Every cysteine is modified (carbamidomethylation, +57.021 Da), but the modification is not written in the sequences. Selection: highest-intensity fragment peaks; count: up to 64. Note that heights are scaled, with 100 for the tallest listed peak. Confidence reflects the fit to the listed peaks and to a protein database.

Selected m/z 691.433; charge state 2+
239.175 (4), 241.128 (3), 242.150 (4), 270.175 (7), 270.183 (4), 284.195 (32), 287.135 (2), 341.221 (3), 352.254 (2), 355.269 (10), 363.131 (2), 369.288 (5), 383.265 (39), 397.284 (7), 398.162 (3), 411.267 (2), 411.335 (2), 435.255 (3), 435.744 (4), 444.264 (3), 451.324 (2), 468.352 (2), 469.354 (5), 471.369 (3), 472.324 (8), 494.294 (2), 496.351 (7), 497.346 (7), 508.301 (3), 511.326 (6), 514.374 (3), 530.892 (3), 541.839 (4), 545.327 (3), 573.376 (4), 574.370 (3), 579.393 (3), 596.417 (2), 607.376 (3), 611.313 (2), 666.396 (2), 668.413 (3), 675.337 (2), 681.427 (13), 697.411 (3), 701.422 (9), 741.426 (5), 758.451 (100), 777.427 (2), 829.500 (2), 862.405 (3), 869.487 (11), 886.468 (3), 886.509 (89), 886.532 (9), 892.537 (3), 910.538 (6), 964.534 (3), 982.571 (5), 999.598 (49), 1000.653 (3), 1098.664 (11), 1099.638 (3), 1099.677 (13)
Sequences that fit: {"GLIVLQGQTLLAR": 0.99}
Modified residues: none; Chemical formula: C62H112N18O17; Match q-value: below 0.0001; From protein: MobA-like NTP transferase domain protein (CCNA_01211, A0A0H3C7K8); Observed mass: 1380.851 Da; Residues the ladder does not order: G1-I3, L10-R13
Peak labels:
ion	m/z
internal LQ	242.150
b3+	284.195
internal GQT	287.135
internal VLQ	341.221
a4+	355.269
b4+	383.265
a5+	468.352
y4+	472.324
b5+	496.351
y5+	573.376
b6-NH3+	607.376
b7+	681.427
y6+	701.422
y7-NH3+	741.426
y7+	758.451
y8-NH3+	869.487
y8+	886.509
b9-H2O+	892.537
b9+	910.538
y9-NH3+	982.571
y9+	999.598
y10+	1098.664
y10+ 13C	1099.677

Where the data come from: Species of origin: Caulobacter vibrioides NA1000. Conditions of this sample: strain: NA1000; medium: PYE. The enzyme used for digestion was trypsin. Acquisition instrument: timsTOF Pro.